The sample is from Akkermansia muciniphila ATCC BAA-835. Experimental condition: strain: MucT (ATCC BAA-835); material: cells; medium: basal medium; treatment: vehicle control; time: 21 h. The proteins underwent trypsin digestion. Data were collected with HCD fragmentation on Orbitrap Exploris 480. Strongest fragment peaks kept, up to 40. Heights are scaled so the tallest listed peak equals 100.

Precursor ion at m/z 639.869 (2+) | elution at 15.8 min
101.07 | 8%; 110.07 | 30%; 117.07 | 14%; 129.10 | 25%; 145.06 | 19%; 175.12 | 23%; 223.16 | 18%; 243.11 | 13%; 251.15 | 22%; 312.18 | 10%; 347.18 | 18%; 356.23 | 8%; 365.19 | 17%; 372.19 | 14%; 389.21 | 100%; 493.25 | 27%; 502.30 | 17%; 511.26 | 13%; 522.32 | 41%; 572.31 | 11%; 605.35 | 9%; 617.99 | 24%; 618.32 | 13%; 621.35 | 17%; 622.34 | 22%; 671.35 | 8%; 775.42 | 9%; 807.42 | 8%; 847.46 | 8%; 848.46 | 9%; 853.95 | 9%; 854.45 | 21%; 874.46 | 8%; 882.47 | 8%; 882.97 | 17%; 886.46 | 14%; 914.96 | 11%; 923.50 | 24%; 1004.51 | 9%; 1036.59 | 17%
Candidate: NKLGAVIGDHVR
ID confidence: 0.90
Modifications: none; Formula: C55H95N19O16; Calculated monoisotopic mass: 1277.7204 Da; Backbone bonds with an ion: 3 of 11; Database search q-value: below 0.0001; Measured neutral mass: 1277.723 Da; Order taken from the database: N1-K2, G4-V11
Annotated peaks:
101.07 | 8% <?>; 110.07 | 30% <immonium H>; 117.07 | 14% <?>; 129.10 | 25% <?>; 145.06 | 19% <?>; 175.12 | 23% <y1>; 223.16 | 18% <?>; 243.11 | 13% <?>; 251.15 | 22% <?>; 312.18 | 10% <?>; 347.18 | 18% <?>; 356.23 | 8% <b3>; 365.19 | 17% <?>; 372.19 | 14% <?>; 389.21 | 100% <y7-H2O 2+>; 493.25 | 27% <?>; 502.30 | 17% <?>; 511.26 | 13% <?>; 522.32 | 41% <?>; 572.31 | 11% <?>; 605.35 | 9% <?>; 617.99 | 24% <?>; 618.32 | 13% <?>; 621.35 | 17% <?>; 622.34 | 22% <?>; 671.35 | 8% <?>; 775.42 | 9% <?>; 807.42 | 8% <?>; 847.46 | 8% <?>; 848.46 | 9% <y8-H2O>; 853.95 | 9% <?>; 854.45 | 21% <?>; 874.46 | 8% <?>; 882.47 | 8% <?>; 882.97 | 17% <?>; 886.46 | 14% <?>; 914.96 | 11% <?>; 923.50 | 24% <y9>; 1004.51 | 9% <?>; 1036.59 | 17% <y10>